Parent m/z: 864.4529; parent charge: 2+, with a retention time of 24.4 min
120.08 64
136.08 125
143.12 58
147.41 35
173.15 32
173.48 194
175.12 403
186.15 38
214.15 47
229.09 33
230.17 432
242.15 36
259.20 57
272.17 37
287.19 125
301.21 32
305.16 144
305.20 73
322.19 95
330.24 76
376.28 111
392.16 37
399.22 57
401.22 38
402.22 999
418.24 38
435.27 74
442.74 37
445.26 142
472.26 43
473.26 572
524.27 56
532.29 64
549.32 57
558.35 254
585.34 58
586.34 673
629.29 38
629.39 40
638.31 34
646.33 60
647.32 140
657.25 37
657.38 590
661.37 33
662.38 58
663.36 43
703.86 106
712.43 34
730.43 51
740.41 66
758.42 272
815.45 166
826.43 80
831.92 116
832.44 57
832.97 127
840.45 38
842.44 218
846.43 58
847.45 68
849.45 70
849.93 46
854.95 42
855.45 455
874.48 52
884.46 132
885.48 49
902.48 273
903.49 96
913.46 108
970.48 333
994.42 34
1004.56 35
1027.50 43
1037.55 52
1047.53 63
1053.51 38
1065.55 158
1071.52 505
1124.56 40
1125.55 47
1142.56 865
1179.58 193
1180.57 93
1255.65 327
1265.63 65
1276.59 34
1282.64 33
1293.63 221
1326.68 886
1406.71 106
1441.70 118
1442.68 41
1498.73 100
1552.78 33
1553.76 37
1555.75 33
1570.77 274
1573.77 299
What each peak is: y_1 (175.12), y_2 (322.19), y_3 (435.27), y_4 (549.32), y_5 (663.36), y_6 (826.43), y_7 (913.46), y_8 (970.48), y_9 (1071.52), y_10 (1142.56), y_11 (1255.65), y_12 (1326.68), y_13 (1441.70), b_1 (287.19), b_2 (402.22), b_3 (473.26), b_4 (586.34), b_5 (657.38), b_6 (758.42), b_7 (815.45), b_8 (902.48), b_9 (1065.55), b_10 (1179.58), b_11 (1293.63), b_12 (1406.71), y_2-NH3 (305.16), y_3-NH3 (418.24), y_4-NH3 (532.29), y_5-NH3 (646.33), y_9-H2O (1053.51), y_10-H2O (1124.56), b_6-H2O (740.41), b_8-H2O (884.46), b_9-H2O (1047.53), b_11-NH3 (1276.59), a_1 (259.20), a_3 (445.26), a_4 (558.35), a_6 (730.43), a_9 (1037.55), a_11 (1265.63), parent-H2O(2+) (855.45), int. NN (229.09), int. YNN (392.16), Imm-F (120.08), Imm-Y (136.08), intact tag (230.17)
Rank 1: [TMT6plex]-GDAIATGSYNNLFR (prob. 99%)
PTMs: a TMT 6/10/11-plex tag on the N-terminus
Chemical formula: C73[13C]4H119N20[15N]O24
Precursor mass error: +4.1 ppm
Share of listed intensity explained: 74%
Backbone bonds with an ion: 13 of 13
Precursor neutral mass: 1726.891 Da
Stretches of unproven order: none

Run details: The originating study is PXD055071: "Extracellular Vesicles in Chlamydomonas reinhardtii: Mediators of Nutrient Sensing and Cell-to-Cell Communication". Taxonomy: Chlamydomonas reinhardtii. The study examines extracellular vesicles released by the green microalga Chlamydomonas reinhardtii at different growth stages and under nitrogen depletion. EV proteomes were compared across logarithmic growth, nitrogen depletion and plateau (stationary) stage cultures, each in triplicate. Sample details: material: extracellular vesicles from culture medium. Cleavage enzyme: trypsin. Instrument = Orbitrap Fusion; fragmentation = HCD.